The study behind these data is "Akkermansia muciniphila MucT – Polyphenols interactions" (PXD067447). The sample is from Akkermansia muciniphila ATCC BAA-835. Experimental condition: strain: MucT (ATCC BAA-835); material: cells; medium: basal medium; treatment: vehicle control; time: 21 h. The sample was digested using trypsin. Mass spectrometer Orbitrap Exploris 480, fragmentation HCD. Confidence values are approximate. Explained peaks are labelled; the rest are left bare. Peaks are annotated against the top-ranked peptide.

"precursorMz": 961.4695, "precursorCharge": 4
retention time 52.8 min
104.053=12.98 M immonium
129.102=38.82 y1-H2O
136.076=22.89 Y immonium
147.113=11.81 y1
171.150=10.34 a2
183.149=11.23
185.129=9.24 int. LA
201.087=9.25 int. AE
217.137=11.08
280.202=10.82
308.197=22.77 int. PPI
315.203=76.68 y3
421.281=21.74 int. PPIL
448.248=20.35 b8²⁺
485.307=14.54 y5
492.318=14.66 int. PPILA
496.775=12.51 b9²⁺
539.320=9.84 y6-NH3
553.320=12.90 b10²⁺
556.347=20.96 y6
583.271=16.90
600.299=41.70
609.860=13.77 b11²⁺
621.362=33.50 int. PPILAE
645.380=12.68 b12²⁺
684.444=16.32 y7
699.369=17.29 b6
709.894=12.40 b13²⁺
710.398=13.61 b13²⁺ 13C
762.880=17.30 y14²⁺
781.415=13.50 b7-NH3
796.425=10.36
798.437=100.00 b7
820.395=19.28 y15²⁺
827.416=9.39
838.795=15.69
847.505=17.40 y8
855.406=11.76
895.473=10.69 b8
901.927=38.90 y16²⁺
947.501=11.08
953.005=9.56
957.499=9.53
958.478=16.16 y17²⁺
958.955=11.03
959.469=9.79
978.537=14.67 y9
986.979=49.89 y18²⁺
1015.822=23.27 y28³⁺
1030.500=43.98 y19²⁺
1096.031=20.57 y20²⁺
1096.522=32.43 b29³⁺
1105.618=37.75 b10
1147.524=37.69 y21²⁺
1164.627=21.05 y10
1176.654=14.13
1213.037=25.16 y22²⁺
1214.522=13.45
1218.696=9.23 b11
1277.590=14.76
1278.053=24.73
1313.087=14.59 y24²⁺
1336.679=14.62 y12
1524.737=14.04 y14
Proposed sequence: VVKEENVPPILAEMCMSGLYDSTGDWMYKAGLPAK [99%]
Monoisotopic mass: 3841.8439 Da
Share of listed intensity explained: 80%
Bond coverage: 25 of 34
Protein match: Glutaminase (glsA, B2UL96)
Residues: 228-262
Organism: Akkermansia muciniphila